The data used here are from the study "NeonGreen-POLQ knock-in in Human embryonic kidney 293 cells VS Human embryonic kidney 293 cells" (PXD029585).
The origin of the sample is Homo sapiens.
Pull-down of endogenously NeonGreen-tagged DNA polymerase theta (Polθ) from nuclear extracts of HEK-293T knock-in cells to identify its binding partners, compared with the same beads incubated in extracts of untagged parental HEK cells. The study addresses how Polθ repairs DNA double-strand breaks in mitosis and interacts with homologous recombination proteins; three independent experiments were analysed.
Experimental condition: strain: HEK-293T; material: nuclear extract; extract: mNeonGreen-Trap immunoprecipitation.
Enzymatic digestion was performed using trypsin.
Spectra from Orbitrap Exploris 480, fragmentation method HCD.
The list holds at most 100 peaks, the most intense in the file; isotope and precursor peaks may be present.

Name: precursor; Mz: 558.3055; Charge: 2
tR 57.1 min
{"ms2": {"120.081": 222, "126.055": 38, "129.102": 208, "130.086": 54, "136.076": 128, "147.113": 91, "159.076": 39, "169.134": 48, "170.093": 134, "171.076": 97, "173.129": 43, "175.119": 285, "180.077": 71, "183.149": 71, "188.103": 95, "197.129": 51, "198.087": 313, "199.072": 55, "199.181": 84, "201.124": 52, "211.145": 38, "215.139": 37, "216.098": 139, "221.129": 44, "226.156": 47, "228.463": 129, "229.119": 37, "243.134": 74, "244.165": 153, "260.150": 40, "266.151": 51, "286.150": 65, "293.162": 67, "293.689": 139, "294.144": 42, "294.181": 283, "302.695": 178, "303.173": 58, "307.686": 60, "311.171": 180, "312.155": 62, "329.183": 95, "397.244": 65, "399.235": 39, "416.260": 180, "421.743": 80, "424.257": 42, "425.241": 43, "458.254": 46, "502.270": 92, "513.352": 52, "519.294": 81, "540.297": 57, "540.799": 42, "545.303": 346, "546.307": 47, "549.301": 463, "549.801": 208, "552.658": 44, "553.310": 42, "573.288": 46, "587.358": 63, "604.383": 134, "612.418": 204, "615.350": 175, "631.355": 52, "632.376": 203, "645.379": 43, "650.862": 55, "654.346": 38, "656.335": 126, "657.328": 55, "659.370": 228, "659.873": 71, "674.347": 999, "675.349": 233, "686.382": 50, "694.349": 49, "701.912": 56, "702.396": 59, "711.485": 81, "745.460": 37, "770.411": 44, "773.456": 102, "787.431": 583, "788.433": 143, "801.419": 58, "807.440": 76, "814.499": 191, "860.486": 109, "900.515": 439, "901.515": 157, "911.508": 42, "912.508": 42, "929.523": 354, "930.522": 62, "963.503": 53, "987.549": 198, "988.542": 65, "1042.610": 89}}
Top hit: QSLIEELQR, high, 99%
Modified residues: none; Calculated monoisotopic mass: 1114.5982 Da; Share of listed intensity explained: 48%; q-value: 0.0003; From protein: Centrosomal protein of 290 kDa (CEP290, O15078); Protein positions: 1871-1879; Taxon: Homo sapiens; Precursor neutral mass: 1114.596 Da; Order taken from the database: L7-Q8
Peak labels:
173.129 → internal SL-CO
175.119 → y1+
188.103 → a2+
198.087 → b2-H2O+
199.072 → b2-NH3+
201.124 → internal SL
215.139 → internal IE-CO
216.098 → b2+
243.134 → internal IE
286.150 → y2-NH3+
311.171 → b3-H2O+
312.155 → b3-NH3+
329.183 → b3+
399.235 → y3-NH3+
416.260 → y3+
424.257 → b4-H2O+
425.241 → b4-NH3+
545.303 → y4+
546.307 → y4+ isotope
549.301 → prec-H2O++
549.801 → prec-H2O++ isotope
656.335 → y5-H2O+
674.347 → y5+
675.349 → y5+ isotope
770.411 → y6-NH3+
787.431 → y6+
788.433 → y6+ isotope
900.515 → y7+
901.515 → y7+ isotope
987.549 → y8+